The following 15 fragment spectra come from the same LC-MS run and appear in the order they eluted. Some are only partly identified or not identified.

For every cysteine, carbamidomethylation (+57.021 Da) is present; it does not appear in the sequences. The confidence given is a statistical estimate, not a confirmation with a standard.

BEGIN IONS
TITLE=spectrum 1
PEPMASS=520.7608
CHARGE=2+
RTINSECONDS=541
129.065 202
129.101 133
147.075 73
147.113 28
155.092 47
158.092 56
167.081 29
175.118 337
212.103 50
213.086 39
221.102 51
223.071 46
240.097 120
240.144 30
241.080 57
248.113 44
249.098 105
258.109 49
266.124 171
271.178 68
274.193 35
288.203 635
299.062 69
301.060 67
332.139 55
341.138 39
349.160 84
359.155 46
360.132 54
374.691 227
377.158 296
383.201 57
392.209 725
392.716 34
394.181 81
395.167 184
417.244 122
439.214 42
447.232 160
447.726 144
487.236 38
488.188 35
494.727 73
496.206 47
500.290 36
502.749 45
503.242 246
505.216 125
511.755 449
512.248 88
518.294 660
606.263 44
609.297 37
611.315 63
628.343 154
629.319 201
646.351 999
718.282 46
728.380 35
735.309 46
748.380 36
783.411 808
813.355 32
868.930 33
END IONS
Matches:
1. EQHQTEIR [99%]
Cleavages seen: 6 of 7
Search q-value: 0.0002
Species: Mus musculus
Observed mass: 1039.507 Da
Fragment assignments: y_1 +R 175.118; y_2 +I 288.203; y_3 +E 417.244; y_4 +T 518.294; y_5 +Q 646.351; y_6 +H 783.411; y_6++ 392.209; b_2 +EQ 258.109; b_3 +H 395.167; b_6++ +QTE 377.158; y_1-NH3 158.092; y_2-NH3 271.178; y_5-H2O 628.343; y_5-NH3 629.319; y_6-H2O++ 383.201; y_7-H2O++ 447.232; y_7-NH3++ 447.726; b_2-H2O 240.097; b_2-NH3 241.080; b_4-H2O 505.216; b_5-H2O 606.263; b_6-H2O 735.309; p-H2O++ 511.755; p-NH3++ 512.248; internal-QH 266.124; internal-QTE 359.155; internal-QHQ 394.181

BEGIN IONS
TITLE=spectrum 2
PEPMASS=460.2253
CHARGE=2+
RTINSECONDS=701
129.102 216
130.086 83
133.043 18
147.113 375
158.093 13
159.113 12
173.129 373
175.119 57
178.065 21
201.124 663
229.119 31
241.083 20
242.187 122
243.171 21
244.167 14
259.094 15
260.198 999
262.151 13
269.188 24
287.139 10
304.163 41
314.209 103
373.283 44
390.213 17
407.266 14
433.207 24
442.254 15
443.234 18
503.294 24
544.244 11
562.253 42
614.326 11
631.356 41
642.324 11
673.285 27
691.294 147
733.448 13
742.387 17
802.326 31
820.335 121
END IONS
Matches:
1. CQQLQSR [90%]
Cleavages seen: 5 of 6
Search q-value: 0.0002
Species: Mus musculus
Observed mass: 918.436 Da
Fragment assignments: y_1 +R 175.119; y_2 +S 262.151; y_3 +Q 390.213; y_4 +L 503.294; y_5 +Q 631.356; y_1-NH3 158.093; y_5-NH3 614.326; y_6-NH3 742.387; a_1 133.043

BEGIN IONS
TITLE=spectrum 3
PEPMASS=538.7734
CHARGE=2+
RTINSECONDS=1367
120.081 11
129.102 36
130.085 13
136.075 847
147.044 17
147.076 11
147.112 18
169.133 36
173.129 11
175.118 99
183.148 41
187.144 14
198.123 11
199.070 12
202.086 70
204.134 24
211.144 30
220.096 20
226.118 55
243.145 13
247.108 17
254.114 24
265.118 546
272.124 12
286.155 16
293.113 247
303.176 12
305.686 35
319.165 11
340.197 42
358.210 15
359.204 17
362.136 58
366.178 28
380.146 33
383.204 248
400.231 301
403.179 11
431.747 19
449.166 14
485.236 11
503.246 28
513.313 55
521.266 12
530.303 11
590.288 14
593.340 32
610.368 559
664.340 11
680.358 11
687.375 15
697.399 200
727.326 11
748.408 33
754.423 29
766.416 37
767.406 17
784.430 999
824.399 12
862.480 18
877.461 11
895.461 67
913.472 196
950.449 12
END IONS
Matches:
1. YESSPLPQR [99%]
Cleavages seen: 8 of 8
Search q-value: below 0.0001
Species: Mus musculus
Observed mass: 1075.532 Da
Fragment assignments: y_1 +R 175.118; y_2 +Q 303.176; y_3 +P 400.231; y_4 +L 513.313; y_5 +P 610.368; y_5++ 305.686; y_6 +S 697.399; y_7 +S 784.430; y_8 +E 913.472; b_2 +YE 293.113; b_3 +S 380.146; y_2-NH3 286.155; y_3-NH3 383.204; y_5-NH3 593.340; y_6-H2O++ 340.197; y_7-H2O 766.416; y_7-NH3 767.406; y_8-H2O 895.461; b_3-H2O 362.136; b_4-H2O 449.166; a_2 265.118; internal-PL-CO 183.148; internal-PQ-CO 198.123; internal-PL 211.144; internal-PQ 226.118; internal-SSP-H2O 254.114; internal-SSP 272.124; imm Y 136.075

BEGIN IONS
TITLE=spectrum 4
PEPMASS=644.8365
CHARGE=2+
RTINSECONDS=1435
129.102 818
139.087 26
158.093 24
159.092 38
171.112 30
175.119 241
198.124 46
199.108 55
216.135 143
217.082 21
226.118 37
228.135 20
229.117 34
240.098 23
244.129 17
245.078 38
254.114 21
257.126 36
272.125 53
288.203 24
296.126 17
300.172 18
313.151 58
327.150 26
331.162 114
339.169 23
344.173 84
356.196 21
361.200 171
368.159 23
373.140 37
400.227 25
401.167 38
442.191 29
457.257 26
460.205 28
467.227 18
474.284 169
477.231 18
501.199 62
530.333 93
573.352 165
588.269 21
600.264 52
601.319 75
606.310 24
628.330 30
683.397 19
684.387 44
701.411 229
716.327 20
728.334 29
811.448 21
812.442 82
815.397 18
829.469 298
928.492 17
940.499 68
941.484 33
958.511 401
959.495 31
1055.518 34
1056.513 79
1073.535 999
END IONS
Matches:
1. SKDEQQVIWR [99%]
Cleavages seen: 9 of 9
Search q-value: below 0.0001
Species: Mus musculus
Observed mass: 1287.658 Da
Fragment assignments: y_1 +R 175.119; y_2 +W 361.200; y_3 +I 474.284; y_4 +V 573.352; y_5 +Q 701.411; y_6 +Q 829.469; y_7 +E 958.511; y_8 +D 1073.535; y_9++ +K 601.319; b_2 +SK 216.135; b_3 +D 331.162; b_4 +E 460.205; b_5 +Q 588.269; b_6 +Q 716.327; b_7 +V 815.397; y_1-NH3 158.093; y_2-NH3 344.173; y_3-NH3 457.257; y_5-NH3 684.387; y_6-NH3 812.442; y_7-H2O 940.499; y_7-NH3 941.484; y_8-H2O 1055.518; y_8-NH3 1056.513; b_2-H2O 198.124; b_2-NH3 199.108; b_3-H2O 313.151; b_4-H2O 442.191; internal-DE-CO 217.082; internal-QV 228.135; internal-KD 244.129; internal-DE 245.078; internal-QQ 257.126; internal-IW 300.172; internal-QQV 356.196; internal-DEQQ 501.199; imm W 159.092

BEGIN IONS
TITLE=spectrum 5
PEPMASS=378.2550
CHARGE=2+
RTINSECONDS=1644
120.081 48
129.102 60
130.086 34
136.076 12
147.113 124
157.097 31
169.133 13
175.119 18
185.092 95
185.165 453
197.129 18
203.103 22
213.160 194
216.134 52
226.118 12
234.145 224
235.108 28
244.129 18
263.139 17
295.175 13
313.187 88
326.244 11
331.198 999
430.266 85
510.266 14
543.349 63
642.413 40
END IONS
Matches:
1. IVLVPSK [99%]
Cleavages seen: 6 of 6
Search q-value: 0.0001
Observed mass: 754.495 Da
Fragment assignments: y_1 +K 147.113; y_2 +S 234.145; y_3 +P 331.198; y_4 +V 430.266; y_5 +L 543.349; y_6 +V 642.413; b_2 +IV 213.160; b_3 +L 326.244; y_1-H2O 129.102; y_1-NH3 130.086; y_2-H2O 216.134; y_3-H2O 313.187; a_2 185.165; internal-PS-CO 157.097; internal-VP-CO 169.133; internal-PS 185.092; internal-VP 197.129

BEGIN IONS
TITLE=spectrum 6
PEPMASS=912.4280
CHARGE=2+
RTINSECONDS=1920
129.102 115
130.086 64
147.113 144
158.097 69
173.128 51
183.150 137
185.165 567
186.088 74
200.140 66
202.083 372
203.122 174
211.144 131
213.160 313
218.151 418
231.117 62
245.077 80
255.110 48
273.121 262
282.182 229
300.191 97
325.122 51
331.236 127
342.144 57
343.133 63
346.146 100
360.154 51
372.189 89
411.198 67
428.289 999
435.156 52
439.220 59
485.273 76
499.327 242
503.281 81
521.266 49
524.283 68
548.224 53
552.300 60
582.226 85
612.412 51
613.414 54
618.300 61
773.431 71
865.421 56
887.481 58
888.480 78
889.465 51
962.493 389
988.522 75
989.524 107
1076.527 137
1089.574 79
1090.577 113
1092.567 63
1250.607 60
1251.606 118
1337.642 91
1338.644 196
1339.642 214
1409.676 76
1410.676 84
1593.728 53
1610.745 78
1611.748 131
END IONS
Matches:
1. MVDESSVNPGQQLYEK [90%]
Cleavages seen: 7 of 15
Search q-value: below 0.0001
Species: Mus musculus
Observed mass: 1822.841 Da
Fragment assignments: y_1 +K 147.113; y_3 +YE 439.220; y_4 +L 552.300; y_8 962.493; y_9 +N 1076.527; y_14 1593.728; b_2 +MV 231.117; b_3 +D 346.146; y_1-H2O 129.102; y_1-NH3 130.086; a_2 203.122

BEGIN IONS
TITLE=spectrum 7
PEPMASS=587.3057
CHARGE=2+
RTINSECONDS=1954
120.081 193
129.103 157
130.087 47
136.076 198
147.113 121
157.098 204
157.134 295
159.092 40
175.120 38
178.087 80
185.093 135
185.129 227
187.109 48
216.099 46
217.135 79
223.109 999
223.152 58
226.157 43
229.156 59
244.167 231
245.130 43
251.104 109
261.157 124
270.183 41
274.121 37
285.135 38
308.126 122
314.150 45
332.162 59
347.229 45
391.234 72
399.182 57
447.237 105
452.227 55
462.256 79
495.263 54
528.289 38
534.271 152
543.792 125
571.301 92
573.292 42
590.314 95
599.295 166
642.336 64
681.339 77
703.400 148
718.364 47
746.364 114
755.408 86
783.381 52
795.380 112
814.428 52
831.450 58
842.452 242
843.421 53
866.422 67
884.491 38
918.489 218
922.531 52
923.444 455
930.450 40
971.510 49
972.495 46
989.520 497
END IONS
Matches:
1. SPFSLNHFPK [99%]
Cleavages seen: 8 of 9
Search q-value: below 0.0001
Species: Mus musculus
Observed mass: 1172.597 Da
Fragment assignments: y_1 +K 147.113; y_2 +P 244.167; y_3 +F 391.234; y_4 +H 528.289; y_5 +N 642.336; y_7 +SL 842.452; y_8 +F 989.520; y_8++ 495.263; y_9++ +P 543.792; b_2 +SP 185.093; b_3 +F 332.162; b_7 783.381; b_8 +F 930.450; y_1-H2O 129.103; y_1-NH3 130.087; y_2-H2O 226.157; y_8-H2O 971.510; y_8-NH3 972.495; b_3-H2O 314.150; a_2 157.098; internal-SLNH 452.227; imm F 120.081
Probably mixed in: ALASQLQDSLK, 2+, precursor 587.33. Ions: b_2 185.129; y_3 347.229; y_4 462.256; y_5 590.314; y_6 703.400; y_8 918.489

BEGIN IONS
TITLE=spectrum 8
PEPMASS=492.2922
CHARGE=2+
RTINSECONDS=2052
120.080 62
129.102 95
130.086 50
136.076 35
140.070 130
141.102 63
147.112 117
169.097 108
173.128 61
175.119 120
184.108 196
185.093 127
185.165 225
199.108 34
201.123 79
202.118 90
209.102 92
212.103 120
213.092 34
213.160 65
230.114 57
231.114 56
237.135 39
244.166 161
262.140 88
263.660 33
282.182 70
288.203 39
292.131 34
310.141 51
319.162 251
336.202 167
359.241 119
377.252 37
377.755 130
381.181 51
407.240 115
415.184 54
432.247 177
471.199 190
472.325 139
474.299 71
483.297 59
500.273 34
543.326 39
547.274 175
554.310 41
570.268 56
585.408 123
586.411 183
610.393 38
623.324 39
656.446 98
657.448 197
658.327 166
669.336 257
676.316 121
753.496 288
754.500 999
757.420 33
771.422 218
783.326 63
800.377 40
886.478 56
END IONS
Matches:
1. VILGDELPK [90%]
Cleavages seen: 3 of 8
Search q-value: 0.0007
Species: Mus musculus
Observed mass: 982.570 Da
Fragment assignments: y_1 +K 147.112; y_2 +P 244.166; y_7 771.422; b_2 +VI 213.160; y_1-H2O 129.102; y_1-NH3 130.086; a_2 185.165
Probably mixed in: VVHAFDMEDLGDK, 3+, precursor 492.57. Ions: y_2 262.140; y_3 319.162; b_3 336.202; b_4 407.240; y_4 432.247; y_5 547.274; b_5 554.310; b_6 669.336; y_6 676.316; b_7 800.377

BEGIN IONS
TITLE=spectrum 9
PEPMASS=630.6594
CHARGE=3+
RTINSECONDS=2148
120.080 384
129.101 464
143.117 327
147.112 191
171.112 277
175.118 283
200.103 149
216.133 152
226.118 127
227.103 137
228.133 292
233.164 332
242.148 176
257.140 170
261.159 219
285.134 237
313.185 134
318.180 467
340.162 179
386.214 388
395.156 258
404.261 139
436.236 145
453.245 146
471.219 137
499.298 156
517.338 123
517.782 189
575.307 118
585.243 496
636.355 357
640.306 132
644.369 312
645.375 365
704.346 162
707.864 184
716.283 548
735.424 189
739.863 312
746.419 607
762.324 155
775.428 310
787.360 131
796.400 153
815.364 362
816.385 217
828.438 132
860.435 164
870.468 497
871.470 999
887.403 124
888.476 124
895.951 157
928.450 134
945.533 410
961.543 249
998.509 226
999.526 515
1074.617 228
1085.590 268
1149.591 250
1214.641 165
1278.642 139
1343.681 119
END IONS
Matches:
1. VAGALAEEGM[Oxidation]GLEEITKR [99%]
Cleavages seen: 13 of 17
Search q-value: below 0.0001
Species: Mus musculus
Observed mass: 1888.956 Da
Fragment assignments: y_1 +R 175.118; y_3 +TK 404.261; y_4 +I 517.338; y_6 +EE 775.428; y_8 +GL 945.533; y_10 +GM[Oxidation] 1149.591; y_10++ 575.307; y_11 +E 1278.642; y_12++ +E 704.346; y_13++ +A 739.863; y_14++ +L 796.400; y_16++ +GA 860.435; y_17++ +A 895.951; b_2 +VA 171.112; b_3 +G 228.133; y_10-CH4SO 1085.590; y_11-CH4SO 1214.641; y_12-CH4SO 1343.681; y_13-CH4SO++ 707.864; y_16-CH4SO++ 828.438; a_2 143.117; internal-AGA 200.103; internal-GAL 242.148; internal-AGAL 313.185

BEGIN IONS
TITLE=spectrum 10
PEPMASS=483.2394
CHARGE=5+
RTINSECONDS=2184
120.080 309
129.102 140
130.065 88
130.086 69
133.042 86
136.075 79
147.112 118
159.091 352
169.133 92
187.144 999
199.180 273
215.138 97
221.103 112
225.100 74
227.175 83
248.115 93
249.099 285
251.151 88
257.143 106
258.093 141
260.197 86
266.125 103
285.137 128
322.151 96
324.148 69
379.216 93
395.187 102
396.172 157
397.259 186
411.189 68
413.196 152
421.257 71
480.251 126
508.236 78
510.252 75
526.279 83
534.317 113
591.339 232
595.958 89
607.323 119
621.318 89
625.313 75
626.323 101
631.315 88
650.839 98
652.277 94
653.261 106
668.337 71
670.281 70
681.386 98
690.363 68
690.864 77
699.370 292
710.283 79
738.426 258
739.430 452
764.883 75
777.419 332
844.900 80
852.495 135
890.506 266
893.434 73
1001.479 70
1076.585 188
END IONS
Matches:
1. TLQHFPCMPSHWLWGHHLK [99%]
Cleavages seen: 16 of 18
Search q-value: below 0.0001
Species: Mus musculus
Observed mass: 2411.161 Da
Fragment assignments: y_1 +K 147.112; y_2 +L 260.197; y_3 +H 397.259; y_4 +H 534.317; y_5 +G 591.339; y_6 +W 777.419; y_7 +L 890.506; y_8 +W 1076.585; y_9++ +H 607.323; y_10++ +S 650.839; y_11++ +P 699.370; y_12++ +M 764.883; y_12+++ 510.252; y_13++ +C 844.900; y_14++ +P 893.434; y_14+++ 595.958; b_2 +TL 215.138; b_4 +QH 480.251; b_8++ 508.236; y_1-H2O 129.102; y_1-NH3 130.086; y_11-H2O++ 690.363; y_11-NH3++ 690.864; a_2 187.144; internal-SH 225.100; internal-HL 251.151; internal-PC 258.093; internal-QH 266.125; internal-HF 285.137; internal-PSH 322.151; internal-HW 324.148; internal-QHF 413.196; internal-LQHF 526.279; internal-PSHWL 621.318; imm F 120.080; imm C(cam) 133.042; imm W 159.091

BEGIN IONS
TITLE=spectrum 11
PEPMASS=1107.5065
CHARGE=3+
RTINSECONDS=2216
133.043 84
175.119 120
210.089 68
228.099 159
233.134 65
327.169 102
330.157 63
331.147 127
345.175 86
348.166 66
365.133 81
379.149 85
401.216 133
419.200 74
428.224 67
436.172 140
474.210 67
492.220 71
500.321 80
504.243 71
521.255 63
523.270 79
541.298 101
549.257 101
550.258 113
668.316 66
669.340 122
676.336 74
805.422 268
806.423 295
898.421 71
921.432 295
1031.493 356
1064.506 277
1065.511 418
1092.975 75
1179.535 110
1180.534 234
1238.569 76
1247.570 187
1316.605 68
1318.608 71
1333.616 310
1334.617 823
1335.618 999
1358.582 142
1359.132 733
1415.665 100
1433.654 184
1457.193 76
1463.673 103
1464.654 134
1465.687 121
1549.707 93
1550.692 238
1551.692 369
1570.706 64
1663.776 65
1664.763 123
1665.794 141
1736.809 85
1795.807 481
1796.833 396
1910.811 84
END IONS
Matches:
1. GSTVM[Oxidation]IPSYALHHDPQHWSEPEEFQPER [90%]
Cleavages seen: 12 of 27
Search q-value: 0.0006
Species: Mus musculus
Observed mass: 3319.498 Da
Fragment assignments: y_1 +R 175.119; y_3 +PE 401.216; y_5 +FQ 676.336; y_8 +PEE 1031.493; y_10 +SE 1247.570; y_11 +W 1433.654; y_12 +H 1570.706; y_14 +PQ 1795.807; y_14++ 898.421; y_15 +D 1910.811; y_17++ +HH 1092.975; b_4 345.175; b_5 +M[Oxidation] 492.220; y_5-NH3++ 330.157; b_3-H2O 228.099; b_4-H2O 327.169; b_5-H2O 474.210; b_6-CH4SO 541.298; internal-PQHW 549.257; internal-PSYALH 669.340

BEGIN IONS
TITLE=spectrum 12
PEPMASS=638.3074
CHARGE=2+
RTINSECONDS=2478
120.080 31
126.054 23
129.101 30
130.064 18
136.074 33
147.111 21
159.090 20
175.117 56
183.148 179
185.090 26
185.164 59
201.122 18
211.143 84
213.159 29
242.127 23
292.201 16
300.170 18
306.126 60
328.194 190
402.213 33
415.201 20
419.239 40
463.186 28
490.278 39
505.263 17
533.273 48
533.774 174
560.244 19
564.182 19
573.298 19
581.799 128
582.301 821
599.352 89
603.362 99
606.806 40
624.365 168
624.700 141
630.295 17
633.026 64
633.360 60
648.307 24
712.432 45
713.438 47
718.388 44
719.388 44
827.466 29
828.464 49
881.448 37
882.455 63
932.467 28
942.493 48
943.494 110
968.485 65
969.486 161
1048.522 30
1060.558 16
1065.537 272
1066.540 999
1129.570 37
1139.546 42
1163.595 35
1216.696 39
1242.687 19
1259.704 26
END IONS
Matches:
1. M[Oxidation]WDDLPEVVR [90%]
Cleavages seen: 5 of 9
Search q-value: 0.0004
Species: Mus musculus
Observed mass: 1274.600 Da
Fragment assignments: y_1 +R 175.117; y_5 599.352; y_6 +L 712.432; y_7 +D 827.466; y_8 +D 942.493; b_4 564.182; a_2 306.126; imm W 159.090
Probably mixed in: LPPSYDLAPFR, 2+, precursor 638.34. Ions: b_2 211.143; y_3 419.239; y_4 490.278; y_5 603.362; y_6 718.388; y_7 881.448; y_8 968.485; y_9 1065.537

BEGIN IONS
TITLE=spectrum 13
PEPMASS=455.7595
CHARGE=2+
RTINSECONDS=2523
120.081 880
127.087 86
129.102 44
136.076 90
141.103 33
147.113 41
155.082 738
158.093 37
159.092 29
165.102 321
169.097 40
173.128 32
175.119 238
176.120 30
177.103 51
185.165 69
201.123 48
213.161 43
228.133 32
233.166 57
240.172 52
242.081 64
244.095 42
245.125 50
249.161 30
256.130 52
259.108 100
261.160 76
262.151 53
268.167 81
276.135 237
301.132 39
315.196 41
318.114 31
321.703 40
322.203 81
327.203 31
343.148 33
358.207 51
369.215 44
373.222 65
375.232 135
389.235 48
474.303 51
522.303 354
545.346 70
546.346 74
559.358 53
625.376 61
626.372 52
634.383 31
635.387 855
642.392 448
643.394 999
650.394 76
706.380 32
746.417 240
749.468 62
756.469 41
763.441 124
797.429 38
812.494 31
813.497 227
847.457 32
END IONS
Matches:
1. FQLFISR [85%]
2. FQLFLSR [10%]
Cleavages seen: 6 of 6
Observed mass: 909.504 Da
Fragment assignments, assuming the first: y_1 +R 175.119; y_2 +S 262.151; y_3 +I 375.232; y_4 +F 522.303; y_5 +L 635.387; y_6 +Q 763.441; b_2 +FQ 276.135; y_1-NH3 158.093; y_2-NH3 245.125; y_3-NH3 358.207; y_6-NH3 746.417; y_6-H2O++ 373.222; b_2-NH3 259.108; internal-IS-CO 173.128; internal-IS 201.123; internal-LF-CO 233.166; internal-LF 261.160; imm F 120.081

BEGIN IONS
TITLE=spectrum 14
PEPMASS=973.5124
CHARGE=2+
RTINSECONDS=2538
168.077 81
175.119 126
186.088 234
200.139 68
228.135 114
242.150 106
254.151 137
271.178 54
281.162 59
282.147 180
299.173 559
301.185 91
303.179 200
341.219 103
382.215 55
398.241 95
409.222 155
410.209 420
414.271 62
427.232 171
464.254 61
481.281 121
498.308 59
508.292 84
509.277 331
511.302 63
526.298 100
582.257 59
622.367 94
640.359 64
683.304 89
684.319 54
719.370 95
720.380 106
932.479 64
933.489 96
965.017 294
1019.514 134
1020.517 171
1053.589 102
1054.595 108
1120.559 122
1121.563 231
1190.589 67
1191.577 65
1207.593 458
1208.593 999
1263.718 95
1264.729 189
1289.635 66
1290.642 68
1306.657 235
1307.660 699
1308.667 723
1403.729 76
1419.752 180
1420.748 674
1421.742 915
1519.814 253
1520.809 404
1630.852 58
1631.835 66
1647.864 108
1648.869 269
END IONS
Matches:
1. SLEDHTPLPGITVGDIGPK [60%]
Observed mass: 1945.010 Da
Fragment assignments: y_3 +GPK 301.185; y_4 +I 414.271; y_11 1053.589; y_13 +PL 1263.718; b_5 582.257; b_6 +T 683.304; p-NH3++ 965.017; y_11 iso1 1054.595
Probably mixed in: QGIQVLVSTSNVSSLEGAR, 2+, precursor 973.02. Ions: y_1 175.119; b_2 186.088; b_3 299.173; y_3 303.179; b_4 427.232; b_5 526.298; y_7 719.370; y_9 932.479; y_10 1019.514; y_11 1120.559; y_12 1207.593; y_13 1306.657

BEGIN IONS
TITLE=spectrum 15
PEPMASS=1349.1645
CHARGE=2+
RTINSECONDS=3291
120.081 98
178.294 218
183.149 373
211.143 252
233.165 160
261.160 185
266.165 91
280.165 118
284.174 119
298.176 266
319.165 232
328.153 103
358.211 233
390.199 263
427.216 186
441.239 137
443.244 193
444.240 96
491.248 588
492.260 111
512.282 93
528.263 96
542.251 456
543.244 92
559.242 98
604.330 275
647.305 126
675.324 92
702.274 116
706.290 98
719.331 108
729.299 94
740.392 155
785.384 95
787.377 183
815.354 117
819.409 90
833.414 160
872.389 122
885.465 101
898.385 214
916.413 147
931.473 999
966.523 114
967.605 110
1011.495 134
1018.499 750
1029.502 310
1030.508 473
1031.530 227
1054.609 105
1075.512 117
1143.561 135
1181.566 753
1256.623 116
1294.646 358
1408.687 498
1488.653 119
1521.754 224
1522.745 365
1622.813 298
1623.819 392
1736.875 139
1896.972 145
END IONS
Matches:
1. IFPISEDCLTLNIYSPTEITAGDK [99%]
Cleavages seen: 13 of 23
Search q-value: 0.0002
Observed mass: 2696.314 Da
Fragment assignments: y_3 +GDK 319.165; y_4 +A 390.199; y_5 +T 491.248; y_6 +I 604.330; y_9 +PTE 931.473; y_10 +S 1018.499; y_11 +Y 1181.566; y_12 +I 1294.646; y_13 +N 1408.687; y_14 +L 1521.754; y_15 +T 1622.813; b_2 +IF 261.160; b_3 +P 358.211; b_9 1075.512; a_2 233.165; internal-PI-CO 183.149; internal-PI 211.143; internal-PIS-H2O 280.165; internal-PIS 298.176; internal-PTE 328.153; internal-PISE 427.216; internal-PISEDC 702.274; imm F 120.081; y_14 iso1 1522.745; y_15 iso1 1623.819

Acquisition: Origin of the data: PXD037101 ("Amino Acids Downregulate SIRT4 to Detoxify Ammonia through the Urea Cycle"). Organism: Mus musculus. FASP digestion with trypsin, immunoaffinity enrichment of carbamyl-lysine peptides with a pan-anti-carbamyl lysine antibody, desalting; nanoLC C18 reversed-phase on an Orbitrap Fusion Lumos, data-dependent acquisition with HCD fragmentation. Experimental condition: material: liver; extract: carbamyl-lysine peptide immunoenrichment. The digestion used trypsin. Acquisition: HCD on Orbitrap Fusion Lumos.